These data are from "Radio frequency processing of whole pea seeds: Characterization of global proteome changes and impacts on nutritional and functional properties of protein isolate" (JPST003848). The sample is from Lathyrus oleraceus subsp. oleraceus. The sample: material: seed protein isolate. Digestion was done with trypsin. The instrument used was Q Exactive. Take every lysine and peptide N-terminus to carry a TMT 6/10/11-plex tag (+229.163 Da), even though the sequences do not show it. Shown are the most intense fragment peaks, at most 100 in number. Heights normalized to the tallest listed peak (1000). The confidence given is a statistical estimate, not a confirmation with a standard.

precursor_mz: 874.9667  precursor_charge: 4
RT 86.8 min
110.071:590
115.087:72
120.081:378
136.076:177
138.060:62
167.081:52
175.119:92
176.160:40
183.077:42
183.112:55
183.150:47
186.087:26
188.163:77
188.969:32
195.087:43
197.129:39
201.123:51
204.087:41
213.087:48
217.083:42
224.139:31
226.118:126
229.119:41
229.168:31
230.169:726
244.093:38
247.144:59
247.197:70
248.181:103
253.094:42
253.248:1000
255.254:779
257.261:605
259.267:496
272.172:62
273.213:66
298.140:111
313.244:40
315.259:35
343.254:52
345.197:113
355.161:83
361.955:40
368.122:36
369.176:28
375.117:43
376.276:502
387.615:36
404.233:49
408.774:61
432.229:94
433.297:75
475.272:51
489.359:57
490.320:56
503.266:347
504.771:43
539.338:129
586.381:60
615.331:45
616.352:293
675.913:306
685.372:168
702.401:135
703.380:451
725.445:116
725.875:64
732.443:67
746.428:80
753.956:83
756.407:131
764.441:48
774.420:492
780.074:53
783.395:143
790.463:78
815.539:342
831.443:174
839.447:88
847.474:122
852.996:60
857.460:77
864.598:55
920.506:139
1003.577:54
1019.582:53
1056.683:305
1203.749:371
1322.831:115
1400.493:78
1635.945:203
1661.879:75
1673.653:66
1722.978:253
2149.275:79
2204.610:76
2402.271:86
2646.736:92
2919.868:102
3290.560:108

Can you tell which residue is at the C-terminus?
K (lysine).

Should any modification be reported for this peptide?
No, nothing to report.

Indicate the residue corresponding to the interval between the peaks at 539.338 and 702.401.
With a residue mass of 163.063, tyrosine (Y) matches the gap of 163.063.

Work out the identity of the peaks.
[(110.071, "imm. H"), (120.081, "imm. F"), (136.076, "imm. Y"), (230.169, "tag ion"), (315.259, "a1"), (343.254, "b1"), (368.122, "internal HDD"), (375.117, "internal DDGS"), (376.276, "y1"), (539.338, "y2"), (675.913, "b7 2+"), (685.372, "y3-NH3"), (702.401, "y3"), (725.445, "b8 2+"), (753.956, "b9 2+"), (756.407, "y4-NH3"), (815.539, "b3"), (852.996, "b11-H2O 2+"), (920.506, "y5"), (1019.582, "y6"), (1056.683, "b5"), (1203.749, "b6"), (1635.945, "b10"), (1722.978, "b11")]

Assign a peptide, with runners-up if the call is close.
LKDLQFFVGESMHDDGSLVFAYYK, very strong, 99%

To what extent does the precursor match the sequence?
That is an error of +0.6 ppm, since the calculated m/z is 874.9662.